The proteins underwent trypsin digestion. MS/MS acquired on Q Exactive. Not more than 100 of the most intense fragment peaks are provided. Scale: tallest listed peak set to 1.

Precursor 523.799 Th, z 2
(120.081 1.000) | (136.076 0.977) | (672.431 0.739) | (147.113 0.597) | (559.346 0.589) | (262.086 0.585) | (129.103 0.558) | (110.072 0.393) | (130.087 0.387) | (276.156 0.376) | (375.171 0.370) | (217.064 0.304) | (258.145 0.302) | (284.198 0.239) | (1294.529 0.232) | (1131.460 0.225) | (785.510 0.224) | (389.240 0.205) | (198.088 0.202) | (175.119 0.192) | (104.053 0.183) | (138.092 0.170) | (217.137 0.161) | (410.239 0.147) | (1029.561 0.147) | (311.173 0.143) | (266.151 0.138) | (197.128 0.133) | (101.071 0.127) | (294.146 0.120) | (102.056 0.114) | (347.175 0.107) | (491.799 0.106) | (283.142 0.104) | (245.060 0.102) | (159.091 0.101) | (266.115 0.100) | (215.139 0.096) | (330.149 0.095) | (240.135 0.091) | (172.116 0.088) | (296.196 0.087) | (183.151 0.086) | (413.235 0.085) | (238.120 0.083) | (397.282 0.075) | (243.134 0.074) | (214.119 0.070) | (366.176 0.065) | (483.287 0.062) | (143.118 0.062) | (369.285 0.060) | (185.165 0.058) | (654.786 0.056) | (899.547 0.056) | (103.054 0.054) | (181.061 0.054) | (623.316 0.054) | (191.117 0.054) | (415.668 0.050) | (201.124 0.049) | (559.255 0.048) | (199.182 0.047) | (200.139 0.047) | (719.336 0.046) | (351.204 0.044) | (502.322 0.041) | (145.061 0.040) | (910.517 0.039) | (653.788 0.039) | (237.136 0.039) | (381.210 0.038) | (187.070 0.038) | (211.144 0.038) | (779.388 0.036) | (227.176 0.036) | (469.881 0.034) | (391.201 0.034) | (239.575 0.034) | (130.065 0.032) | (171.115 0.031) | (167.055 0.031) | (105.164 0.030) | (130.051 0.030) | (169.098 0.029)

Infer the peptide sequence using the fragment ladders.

Precursor: m/z 523.799; charge: 2+; neutral mass: 1045.583 Da.

Take water plus a proton (19.018) as the start and read the y series from the C-terminus:
y1 147.113: +128.095 = K
y2 276.156: +129.043 = E
y3 389.240: +113.084 = L/I
y4 502.322: +113.082 = L/I
y5 559.346: +57.024 = G
y6 672.431: +113.085 = L/I
y7 785.510: +113.079 = L/I
y8 899.547: +114.037 = N
Spacing between the final y ion and MH+: 147.04 = M(+15.99)

b series read N-terminus first; origin at a proton (1.007):
b2 262.086: +261.079 = maybe M(+15.99) + N; order not shown
b3 375.171: +113.085 = L/I

The peptide matched here is M(ox)NILGLIEK; its mass is calculated as 1045.584 Da. The mass differences alone cannot distinguish L from I.

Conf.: firm, 99%
Peak annotations: y1 at 147.113 | y2 at 276.156 | y3 at 389.240 | y4 at 502.322 | y5 at 559.346 | y6 at 672.431 | y7 at 785.510 | y8 at 899.547 | b2 at 262.086 | b3 at 375.171 | y1-H2O at 129.103 | y1-NH3 at 130.087 | y2-H2O at 258.145 | b2-CH4SO at 198.088 | b2-NH3 at 245.060 | b3-CH4SO at 311.173 | a3 at 347.175 | precursor-CH4SO++ at 491.799 | ILG internal at 284.198 | ILGL internal at 397.282 | Imm-E at 102.056 | Imm-M at 104.053